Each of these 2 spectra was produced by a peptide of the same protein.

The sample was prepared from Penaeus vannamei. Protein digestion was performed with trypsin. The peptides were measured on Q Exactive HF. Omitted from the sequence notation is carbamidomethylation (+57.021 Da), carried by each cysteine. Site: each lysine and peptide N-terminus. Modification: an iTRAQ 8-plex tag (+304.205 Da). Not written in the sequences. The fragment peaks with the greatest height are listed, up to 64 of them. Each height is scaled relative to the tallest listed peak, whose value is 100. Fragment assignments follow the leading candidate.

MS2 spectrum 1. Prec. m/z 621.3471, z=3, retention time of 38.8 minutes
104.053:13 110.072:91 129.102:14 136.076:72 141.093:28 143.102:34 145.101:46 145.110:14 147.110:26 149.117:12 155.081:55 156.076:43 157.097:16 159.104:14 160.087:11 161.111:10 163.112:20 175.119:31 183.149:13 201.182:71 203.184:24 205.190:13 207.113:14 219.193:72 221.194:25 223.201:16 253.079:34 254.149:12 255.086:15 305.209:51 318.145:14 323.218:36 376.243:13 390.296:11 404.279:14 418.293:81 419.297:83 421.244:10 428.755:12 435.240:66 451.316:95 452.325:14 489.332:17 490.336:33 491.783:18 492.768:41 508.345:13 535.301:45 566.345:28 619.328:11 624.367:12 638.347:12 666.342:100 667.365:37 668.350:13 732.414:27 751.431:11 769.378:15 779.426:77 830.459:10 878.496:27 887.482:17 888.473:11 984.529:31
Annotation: 104.053: immonium M; 136.076: immonium Y; 254.149: internal VPG; 318.145: internal PGY; 435.240: y5-H2O 2+; 451.316: y1; 492.768: y6 2+; 535.301: b2; 566.345: y2; 638.347: a3; 666.342: b3; 751.431: a4; 779.426: b4; 830.459: y4; 878.496: b5; 887.482: y5; 984.529: y6
Call: TEMIVPGYTDK
Confidence: very strong, 99%
Other possibilities: n/a

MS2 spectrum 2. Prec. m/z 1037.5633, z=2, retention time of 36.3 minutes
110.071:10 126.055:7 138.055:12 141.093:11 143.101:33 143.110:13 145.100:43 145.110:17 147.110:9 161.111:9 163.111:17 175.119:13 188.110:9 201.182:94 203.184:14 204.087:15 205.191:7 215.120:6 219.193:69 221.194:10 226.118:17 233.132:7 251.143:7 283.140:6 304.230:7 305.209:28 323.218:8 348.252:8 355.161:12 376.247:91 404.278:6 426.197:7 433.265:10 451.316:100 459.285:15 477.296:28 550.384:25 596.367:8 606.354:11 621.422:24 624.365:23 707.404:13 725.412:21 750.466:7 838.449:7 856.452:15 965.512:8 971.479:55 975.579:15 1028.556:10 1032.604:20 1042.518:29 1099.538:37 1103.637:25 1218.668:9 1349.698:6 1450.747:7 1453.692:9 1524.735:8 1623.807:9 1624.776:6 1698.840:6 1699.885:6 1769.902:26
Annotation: 226.118: internal PQ; 283.140: internal GPQ; 348.252: a1; 355.161: internal PQE; 376.247: b1; 426.197: internal PQEA; 451.316: y1; 459.285: b2-H2O; 477.296: b2; 550.384: y2; 596.367: a3; 606.354: b3-H2O; 621.422: y3; 624.365: b3; 707.404: b4-H2O; 725.412: b4; 750.466: y4; 838.449: b5-H2O; 856.452: b5; 971.479: b6; 975.579: y6; 1028.556: precursor-H2O 2+; 1032.604: y7; 1042.518: b7; 1099.538: b8; 1103.637: y8; 1218.668: y9; 1349.698: y10; 1450.747: y11; 1453.692: b11; 1524.735: b12; 1623.807: b13
Call: ATFTMDAGPQEAVK
Confidence: very strong, 99%
Other possibilities: n/a

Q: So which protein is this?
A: Valine--tRNA ligase (C7M84_003401, A0A423TN50).

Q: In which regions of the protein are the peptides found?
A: ATFTMDAGPQEAVK (232-245), TEMIVPGYTDK (288-298).

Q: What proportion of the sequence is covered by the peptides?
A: 25 out of 1163 residues (2%).